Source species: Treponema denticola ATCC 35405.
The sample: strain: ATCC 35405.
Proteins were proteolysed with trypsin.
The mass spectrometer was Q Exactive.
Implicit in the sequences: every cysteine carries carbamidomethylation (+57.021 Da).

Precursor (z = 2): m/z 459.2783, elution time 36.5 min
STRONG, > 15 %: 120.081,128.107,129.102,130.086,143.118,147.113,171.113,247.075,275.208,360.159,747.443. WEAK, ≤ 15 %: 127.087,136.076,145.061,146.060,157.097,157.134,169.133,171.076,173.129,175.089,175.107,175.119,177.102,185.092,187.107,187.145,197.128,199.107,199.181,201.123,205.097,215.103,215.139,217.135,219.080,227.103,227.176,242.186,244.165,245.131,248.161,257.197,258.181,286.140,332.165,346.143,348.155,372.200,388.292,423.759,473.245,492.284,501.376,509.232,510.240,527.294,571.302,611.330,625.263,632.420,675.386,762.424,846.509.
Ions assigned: 147.113 y1, 275.208 y2, 388.292 y3, 501.376 y4, 632.420 y5, 747.443 y6, 846.509 y7, 423.759 y7^2, 171.113 b2, 286.140 b3, 129.102 y1-H2O, 130.086 y1-NH3, 257.197 y2-H2O, 258.181 y2-NH3, 143.118 a2, 346.143 int VDM, 360.159 int DML, 473.245 int DMLI
Candidate: AVDMLIKK
Confidence in the match: almost certain, 99%
Lower-ranked matches: none
Modifications: none | Molecular formula: C41H76N10O11S | Mass error: +0.5 ppm | Matched intensity: 57% | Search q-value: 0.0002 | Protein's organism: Treponema denticola | Neutral mass: 916.542 Da